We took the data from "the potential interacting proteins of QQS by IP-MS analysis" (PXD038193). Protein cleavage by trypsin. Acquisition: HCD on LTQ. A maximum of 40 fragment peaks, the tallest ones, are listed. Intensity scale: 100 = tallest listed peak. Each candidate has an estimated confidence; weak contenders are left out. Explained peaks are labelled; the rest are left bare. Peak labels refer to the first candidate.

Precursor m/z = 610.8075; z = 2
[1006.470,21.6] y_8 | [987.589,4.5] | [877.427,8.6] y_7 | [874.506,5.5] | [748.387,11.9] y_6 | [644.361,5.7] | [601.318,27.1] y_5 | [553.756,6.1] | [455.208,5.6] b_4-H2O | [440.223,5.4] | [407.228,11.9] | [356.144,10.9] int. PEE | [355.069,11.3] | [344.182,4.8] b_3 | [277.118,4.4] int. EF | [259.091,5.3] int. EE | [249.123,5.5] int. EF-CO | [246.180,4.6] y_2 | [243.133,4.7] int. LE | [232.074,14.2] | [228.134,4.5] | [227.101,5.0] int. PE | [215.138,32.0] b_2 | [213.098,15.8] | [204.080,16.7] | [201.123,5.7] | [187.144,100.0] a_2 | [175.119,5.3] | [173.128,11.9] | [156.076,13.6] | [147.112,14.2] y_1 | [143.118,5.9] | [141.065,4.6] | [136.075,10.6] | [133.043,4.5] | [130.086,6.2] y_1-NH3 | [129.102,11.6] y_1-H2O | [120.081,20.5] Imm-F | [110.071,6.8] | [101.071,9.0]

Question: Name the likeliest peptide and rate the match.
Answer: TLEEFPEEVK
Probability: 99%

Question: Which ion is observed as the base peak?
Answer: For m/z 187.144, the assignment is a_2: the first 2 residues (TL), charge 1+, minus CO.

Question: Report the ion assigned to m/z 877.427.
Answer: Peak m/z 877.427 -> y_7: the last 7 residues (EFPEEVK), charge 1+.

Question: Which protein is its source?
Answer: Thioredoxin-like protein Clot (At5g42850, Q9FMN4), residues 61 to 70.